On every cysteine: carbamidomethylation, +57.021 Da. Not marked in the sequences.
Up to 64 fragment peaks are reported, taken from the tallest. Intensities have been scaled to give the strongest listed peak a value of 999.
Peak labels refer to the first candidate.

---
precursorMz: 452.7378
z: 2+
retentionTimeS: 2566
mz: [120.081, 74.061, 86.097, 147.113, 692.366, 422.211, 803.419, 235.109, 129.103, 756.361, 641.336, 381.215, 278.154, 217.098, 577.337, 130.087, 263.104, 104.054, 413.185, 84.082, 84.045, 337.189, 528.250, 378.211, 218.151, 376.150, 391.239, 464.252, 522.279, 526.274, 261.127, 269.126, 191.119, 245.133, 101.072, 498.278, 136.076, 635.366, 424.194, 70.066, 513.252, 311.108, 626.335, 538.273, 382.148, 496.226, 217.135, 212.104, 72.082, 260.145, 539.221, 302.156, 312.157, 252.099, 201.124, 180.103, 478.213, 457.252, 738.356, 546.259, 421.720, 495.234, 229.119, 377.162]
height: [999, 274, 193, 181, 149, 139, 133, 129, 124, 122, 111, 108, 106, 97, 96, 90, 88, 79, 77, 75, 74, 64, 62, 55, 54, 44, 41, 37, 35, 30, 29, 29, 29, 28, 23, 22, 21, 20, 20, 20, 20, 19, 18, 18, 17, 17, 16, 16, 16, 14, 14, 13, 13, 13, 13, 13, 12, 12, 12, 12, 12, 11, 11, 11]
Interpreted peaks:
  147.113 y1
  278.154 y2
  391.239 y3
  522.279 y4
  635.366 y5
  803.419 y7
  129.103 y1-H2O
  130.087 y1-NH3
  260.145 y2-H2O
  261.127 y2-NH3
  252.099 b3-H2O
  496.226 b5-H2O
  74.061 a1
  302.156 internal-GLM
  413.185 internal-Q[Ammonia-loss]GLM
  84.082 imm(K-NH3)
  86.097 imm(L/I)
  104.054 imm(M)
Sequences that fit:
- TQ[Ammonia-loss]GLMIMK - 0.65
- other - 0.35
Precursor neutral mass: 903.461 Da

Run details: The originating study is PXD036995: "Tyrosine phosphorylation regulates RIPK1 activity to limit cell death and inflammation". Species: Homo sapiens. Sample details: strain: HEK293T; material: cells; genotype: overexpression of Flag-tagged human RIPK1; treatment: anti-Flag pull-down of Flag-RIPK1; extract: anti-Flag immunoprecipitate, in-gel tryptic digest. The peptides come from proteins digested with trypsin. Instrument = Orbitrap Fusion; fragmentation = HCD.